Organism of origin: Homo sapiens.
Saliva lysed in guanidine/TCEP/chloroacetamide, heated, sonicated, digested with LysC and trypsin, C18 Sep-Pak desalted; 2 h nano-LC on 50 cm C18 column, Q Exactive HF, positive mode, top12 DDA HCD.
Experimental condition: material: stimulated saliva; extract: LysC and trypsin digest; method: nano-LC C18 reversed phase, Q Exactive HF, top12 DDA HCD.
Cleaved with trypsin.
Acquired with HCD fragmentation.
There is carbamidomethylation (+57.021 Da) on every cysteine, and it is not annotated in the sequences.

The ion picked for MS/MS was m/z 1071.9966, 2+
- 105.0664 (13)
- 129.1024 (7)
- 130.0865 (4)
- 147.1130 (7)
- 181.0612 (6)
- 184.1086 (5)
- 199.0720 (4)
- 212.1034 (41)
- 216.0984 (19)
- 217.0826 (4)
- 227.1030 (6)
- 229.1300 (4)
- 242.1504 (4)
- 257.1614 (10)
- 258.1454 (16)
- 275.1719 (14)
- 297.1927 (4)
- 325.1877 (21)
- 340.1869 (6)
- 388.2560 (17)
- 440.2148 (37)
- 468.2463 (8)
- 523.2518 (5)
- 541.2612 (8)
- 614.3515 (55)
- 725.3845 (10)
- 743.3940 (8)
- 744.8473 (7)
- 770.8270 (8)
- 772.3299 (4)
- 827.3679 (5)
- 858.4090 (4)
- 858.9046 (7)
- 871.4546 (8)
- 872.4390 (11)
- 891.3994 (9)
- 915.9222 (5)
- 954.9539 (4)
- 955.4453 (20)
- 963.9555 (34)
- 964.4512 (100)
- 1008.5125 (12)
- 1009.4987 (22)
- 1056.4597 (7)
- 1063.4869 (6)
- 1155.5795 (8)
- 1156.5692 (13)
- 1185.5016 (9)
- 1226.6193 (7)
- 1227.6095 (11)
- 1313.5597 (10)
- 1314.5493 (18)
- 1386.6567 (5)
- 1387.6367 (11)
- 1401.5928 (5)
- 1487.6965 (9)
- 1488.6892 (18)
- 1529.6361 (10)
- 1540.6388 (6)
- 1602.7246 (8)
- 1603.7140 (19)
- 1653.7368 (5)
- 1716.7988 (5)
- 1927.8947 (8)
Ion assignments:
m/z 147.1130: y1+ +K
m/z 275.1719: y2+ +Q
m/z 388.2560: y3+ +L
m/z 614.3515: y5+ +PE
m/z 743.3940: y6+ +Q(deam)
m/z 872.4390: y7+ +E
m/z 1009.4987: y8+ +H
m/z 1156.5692: y9+ +F
m/z 1227.6095: y10+ +A
m/z 1387.6367: y11+ +C
m/z 1488.6892: y12+ +T
m/z 744.8473: y12++
m/z 1603.7140: y13+ +D
m/z 1716.7988: y14+ +L
m/z 858.9046: y14++
m/z 915.9222: y15++ +N
m/z 1927.8947: y16+ +P
m/z 964.4512: y16++
m/z 216.0984: b2+ +SQ
m/z 1529.6361: b13+
m/z 129.1024: y1-H2O+
m/z 130.0865: y1-NH3+
m/z 257.1614: y2-H2O+
m/z 258.1454: y2-NH3+
m/z 725.3845: y6-H2O+
m/z 955.4453: y16-H2O++
m/z 199.0720: b2-NH3+
m/z 523.2518: b5-NH3+
m/z 1063.4869: prec-NH3++
m/z 184.1086: internal PN-CO
m/z 212.1034: internal PN
m/z 217.0826: internal DT
m/z 227.1030: internal Q(deam)P
m/z 242.1504: internal LQ
m/z 325.1877: internal PNL
m/z 340.1869: internal PEL
m/z 440.2148: internal PNLD
m/z 468.2463: internal PELQ
m/z 541.2612: internal PNLDT
Shortlist:
* SQPNLDTCAFHEQ(deam)PELQK: 98%
Precursor error: +4.6 ppm | Intensity explained: 73% | Observed mass: 2141.979 Da | Residues the ladder does not order: S1-Q2, P14-E15